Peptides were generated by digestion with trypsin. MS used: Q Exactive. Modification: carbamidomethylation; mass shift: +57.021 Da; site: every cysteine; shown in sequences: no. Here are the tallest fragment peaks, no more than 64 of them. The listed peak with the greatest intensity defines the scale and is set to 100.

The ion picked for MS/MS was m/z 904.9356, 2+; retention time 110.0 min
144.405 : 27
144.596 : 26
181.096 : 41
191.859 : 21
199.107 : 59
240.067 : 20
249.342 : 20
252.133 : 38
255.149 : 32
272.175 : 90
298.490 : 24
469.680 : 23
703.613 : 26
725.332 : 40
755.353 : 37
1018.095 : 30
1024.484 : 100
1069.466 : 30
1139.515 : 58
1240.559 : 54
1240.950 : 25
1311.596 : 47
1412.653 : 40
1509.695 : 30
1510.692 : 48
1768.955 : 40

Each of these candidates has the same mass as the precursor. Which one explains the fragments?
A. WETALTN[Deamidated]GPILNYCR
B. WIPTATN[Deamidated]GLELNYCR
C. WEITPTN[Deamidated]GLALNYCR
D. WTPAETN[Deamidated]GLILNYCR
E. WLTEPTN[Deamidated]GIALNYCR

Answer B: WIPTATN[Deamidated]GLELNYCR. A count of matched b and y ions gives 1 for A, 8 for B, 1 for C, 1 for D and 3 for E.

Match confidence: 99%
Fragment ions: {"725.332": "y5", "1024.484": "y8", "1139.515": "y9", "1240.559": "y10", "1311.596": "y11", "1412.653": "y12", "1509.695": "y13", "755.353": "y13(2+)", "272.175": "a2", "181.096": "PT-18 internal", "199.107": "PT internal", "1510.692": "y13+i"}